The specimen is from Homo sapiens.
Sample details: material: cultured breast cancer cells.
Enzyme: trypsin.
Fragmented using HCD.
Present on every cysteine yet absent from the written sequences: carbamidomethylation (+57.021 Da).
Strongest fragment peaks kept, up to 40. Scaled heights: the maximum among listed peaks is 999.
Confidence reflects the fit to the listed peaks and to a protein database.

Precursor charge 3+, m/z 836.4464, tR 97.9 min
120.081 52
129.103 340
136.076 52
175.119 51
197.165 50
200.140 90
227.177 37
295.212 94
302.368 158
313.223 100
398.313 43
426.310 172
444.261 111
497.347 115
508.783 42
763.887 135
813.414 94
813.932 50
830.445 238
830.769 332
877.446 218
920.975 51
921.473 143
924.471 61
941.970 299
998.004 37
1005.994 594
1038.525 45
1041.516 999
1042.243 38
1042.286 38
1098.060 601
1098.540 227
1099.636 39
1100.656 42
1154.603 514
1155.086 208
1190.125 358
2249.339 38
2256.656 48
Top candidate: KALLAQEQVSFFEEERNILSR - confident, 99%
Modified residues: none
Monoisotopic mass: 2506.3180 Da
Mass error: -0.2 ppm
Intensity explained: 76%
Species: Homo sapiens
Precursor neutral mass: 2506.317 Da
Stretches of unproven order: S10-E13, E15-S20
What each peak is: 120.081 (Imm-F); 175.119 (y1); 200.140 (b2); 227.177 (internal-LL); 295.212 (b3-H2O); 313.223 (b3); 398.313 (a4); 426.310 (b4); 444.261 (y7++); 497.347 (b5); 508.783 (y8++); 763.887 (y12++); 813.414 (y13++); 830.445 (precursor-H2O+++); 830.769 (precursor-NH3+++); 877.446 (y14++); 941.970 (y15++); 1005.994 (y16++); 1041.516 (y17++); 1098.060 (y18++); 1154.603 (y19++); 1190.125 (y20++)